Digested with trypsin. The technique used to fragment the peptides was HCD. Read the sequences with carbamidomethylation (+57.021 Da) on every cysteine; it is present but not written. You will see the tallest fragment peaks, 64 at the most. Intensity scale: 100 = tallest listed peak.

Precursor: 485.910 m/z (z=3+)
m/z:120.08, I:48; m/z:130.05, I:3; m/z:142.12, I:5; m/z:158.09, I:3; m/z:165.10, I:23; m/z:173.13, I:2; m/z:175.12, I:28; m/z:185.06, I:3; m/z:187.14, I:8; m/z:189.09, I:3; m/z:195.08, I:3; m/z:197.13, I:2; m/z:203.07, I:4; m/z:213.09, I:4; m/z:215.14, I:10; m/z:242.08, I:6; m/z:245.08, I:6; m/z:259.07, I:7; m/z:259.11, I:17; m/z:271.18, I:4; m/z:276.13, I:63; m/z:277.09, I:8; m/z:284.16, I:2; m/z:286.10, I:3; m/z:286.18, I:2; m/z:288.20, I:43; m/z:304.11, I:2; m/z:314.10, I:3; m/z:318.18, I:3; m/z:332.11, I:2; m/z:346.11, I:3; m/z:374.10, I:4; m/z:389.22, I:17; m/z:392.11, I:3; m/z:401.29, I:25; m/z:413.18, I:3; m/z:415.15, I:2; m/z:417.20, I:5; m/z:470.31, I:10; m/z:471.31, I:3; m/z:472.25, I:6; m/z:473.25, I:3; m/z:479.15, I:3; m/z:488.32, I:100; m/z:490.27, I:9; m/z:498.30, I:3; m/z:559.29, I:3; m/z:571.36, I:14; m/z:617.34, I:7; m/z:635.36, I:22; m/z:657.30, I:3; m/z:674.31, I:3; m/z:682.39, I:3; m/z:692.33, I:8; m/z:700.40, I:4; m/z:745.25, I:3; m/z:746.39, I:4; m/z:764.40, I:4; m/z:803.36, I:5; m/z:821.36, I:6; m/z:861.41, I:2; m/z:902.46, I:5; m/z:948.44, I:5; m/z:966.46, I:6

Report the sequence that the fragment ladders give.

Precursor m/z = 485.910, charge = 3+, neutral mass = 1454.708 Da.

y ladder, read from the C-terminal end, beginning with water plus a proton (19.018):
y1 175.12: +156.10 = R
y2 288.20: +113.08 = L/I
y3 401.29: +113.09 = L/I
y4 488.32: +87.03 = S
y5 635.36: +147.04 = M(+15.99)
y6 764.40: +129.04 = E
y8 966.46: +202.06 = maybe A + M, or D + S; order not shown
MH+ - last y ion: 489.26 = an unresolved gap

b ladder (N-terminus first), start = proton (1.007):
b2 276.13: +275.12 = maybe F + Q, or K + M(+15.99); order not shown
b3 389.22: +113.09 = L/I
b4 490.27: +101.05 = T
b6 692.33: +202.06 = maybe A + M, or D + S; order not shown
b7 821.36: +129.03 = E

Partial sequence: [275.12]LT[202.06]EM(ox)SLLR. L stands for leucine or isoleucine, which have the same mass.

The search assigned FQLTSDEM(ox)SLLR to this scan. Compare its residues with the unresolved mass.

275.12 = FQ (calculated 275.127)
202.06 = SD (calculated 202.059)
The whole peptide comes to 1454.708 Da, against 1454.708 measured.

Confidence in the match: secure, 99%
Peak assignments: 175.12 (y1); 288.20 (y2); 401.29 (y3); 488.32 (y4); 635.36 (y5); 318.18 (y5(2+)); 764.40 (y6); 966.46 (y8); 276.13 (b2); 389.22 (b3); 490.27 (b4); 692.33 (b6); 821.36 (b7); 158.09 (y1-NH3); 271.18 (y2-NH3); 470.31 (y4-H2O); 571.36 (y5-CH4SO); 617.34 (y5-H2O); 286.18 (y5-CH4SO(2+)); 700.40 (y6-CH4SO); 746.39 (y6-H2O); 861.41 (y7-H2O); 902.46 (y8-CH4SO); 948.44 (y8-H2O); 259.11 (b2-NH3); 472.25 (b4-H2O); 559.29 (b5-H2O); 674.31 (b6-H2O); 803.36 (b7-H2O); 185.06 (int(SD-H2O)); 187.14 (int(LT-CO)); 189.09 (int(TS)); 197.13 (int(LT-H2O)); 203.07 (int(SD)); 215.14 (int(LT)); 245.08 (int(DE)); 259.07 (int(EM(ox)-H2O)); 277.09 (int(EM(ox))); 286.10 (int(TSD-H2O)); 304.11 (int(TSD)); 314.10 (int(SDE-H2O)); 332.11 (int(SDE)); 374.10 (int(DEM(ox)-H2O)); 392.11 (int(DEM(ox))); 417.20 (int(LTSD)); 479.15 (int(SDEM(ox))); 120.08 (imm. F)